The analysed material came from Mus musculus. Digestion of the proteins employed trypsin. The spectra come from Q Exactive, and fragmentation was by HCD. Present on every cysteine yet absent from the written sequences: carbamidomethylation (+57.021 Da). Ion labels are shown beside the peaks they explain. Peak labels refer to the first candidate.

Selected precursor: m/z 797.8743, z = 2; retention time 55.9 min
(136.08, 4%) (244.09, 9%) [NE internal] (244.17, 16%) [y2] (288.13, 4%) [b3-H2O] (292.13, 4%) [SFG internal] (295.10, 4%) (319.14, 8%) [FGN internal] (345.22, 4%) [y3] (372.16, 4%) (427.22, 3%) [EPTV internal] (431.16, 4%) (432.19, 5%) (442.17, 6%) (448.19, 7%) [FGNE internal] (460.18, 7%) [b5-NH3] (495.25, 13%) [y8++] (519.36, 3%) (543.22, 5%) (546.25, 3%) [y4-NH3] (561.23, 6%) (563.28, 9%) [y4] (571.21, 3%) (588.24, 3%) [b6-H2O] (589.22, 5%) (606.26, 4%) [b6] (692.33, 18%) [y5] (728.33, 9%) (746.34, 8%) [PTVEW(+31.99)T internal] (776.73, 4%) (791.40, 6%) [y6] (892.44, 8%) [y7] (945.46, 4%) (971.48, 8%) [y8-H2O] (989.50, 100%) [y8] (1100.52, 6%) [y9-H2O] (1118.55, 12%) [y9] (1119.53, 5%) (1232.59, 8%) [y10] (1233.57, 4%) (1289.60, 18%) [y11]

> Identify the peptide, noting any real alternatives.
- ASFGNEPTVEW(+31.99)TPK | 90%

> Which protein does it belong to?
A disintegrin and metalloproteinase with thrombospondin motifs 1 (Adamts1, P97857), residues 636 to 649.

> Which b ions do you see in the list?
b6.